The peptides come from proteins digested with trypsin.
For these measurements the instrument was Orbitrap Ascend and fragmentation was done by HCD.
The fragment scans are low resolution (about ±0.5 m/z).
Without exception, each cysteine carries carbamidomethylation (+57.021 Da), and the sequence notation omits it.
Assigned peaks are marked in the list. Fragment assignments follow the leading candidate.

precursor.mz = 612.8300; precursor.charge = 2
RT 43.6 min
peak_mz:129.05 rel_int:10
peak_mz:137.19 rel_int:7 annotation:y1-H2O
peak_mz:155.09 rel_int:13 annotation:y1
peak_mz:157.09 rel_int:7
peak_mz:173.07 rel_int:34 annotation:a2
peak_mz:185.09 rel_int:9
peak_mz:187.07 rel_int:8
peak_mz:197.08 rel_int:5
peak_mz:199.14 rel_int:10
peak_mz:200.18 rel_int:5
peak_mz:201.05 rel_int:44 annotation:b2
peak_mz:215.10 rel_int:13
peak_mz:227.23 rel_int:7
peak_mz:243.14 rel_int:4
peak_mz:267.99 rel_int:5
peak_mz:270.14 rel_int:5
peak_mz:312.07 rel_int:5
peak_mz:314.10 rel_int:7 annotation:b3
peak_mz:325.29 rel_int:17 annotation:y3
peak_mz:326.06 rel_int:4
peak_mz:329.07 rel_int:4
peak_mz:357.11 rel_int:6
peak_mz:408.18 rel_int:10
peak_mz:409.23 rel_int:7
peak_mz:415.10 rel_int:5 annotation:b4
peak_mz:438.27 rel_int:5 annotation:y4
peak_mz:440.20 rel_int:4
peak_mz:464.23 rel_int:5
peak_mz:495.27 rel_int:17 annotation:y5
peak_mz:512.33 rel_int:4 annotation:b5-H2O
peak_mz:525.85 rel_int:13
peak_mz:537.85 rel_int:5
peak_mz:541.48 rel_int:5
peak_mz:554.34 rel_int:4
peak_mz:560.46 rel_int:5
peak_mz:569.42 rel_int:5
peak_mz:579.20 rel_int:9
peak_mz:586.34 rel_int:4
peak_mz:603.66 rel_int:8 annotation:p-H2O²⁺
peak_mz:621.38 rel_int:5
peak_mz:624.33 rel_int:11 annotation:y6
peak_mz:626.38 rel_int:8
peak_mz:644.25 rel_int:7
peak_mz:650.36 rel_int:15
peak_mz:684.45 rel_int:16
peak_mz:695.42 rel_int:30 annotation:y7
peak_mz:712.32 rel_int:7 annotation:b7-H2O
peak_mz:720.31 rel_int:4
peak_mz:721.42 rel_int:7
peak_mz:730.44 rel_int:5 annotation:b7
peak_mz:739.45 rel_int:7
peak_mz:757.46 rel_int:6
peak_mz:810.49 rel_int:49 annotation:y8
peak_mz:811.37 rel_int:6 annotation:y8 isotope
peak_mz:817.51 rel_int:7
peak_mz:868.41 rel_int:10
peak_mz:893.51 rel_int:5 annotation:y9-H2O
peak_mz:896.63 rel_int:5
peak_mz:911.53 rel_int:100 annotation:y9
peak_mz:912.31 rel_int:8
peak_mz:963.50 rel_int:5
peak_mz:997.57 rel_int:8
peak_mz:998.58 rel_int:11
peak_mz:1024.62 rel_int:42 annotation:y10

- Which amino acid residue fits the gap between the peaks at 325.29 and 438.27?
  The step is 112.98; leucine or isoleucine (L/I) has residue mass 113.08 and matches it.

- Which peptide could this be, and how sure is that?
  - AEITDAEGLGLK(+8.01) - 99%

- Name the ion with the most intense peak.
  The ion observed at m/z 911.53 is y9. It represents the last 9 residues (TDAEGLGLK), charge 1+.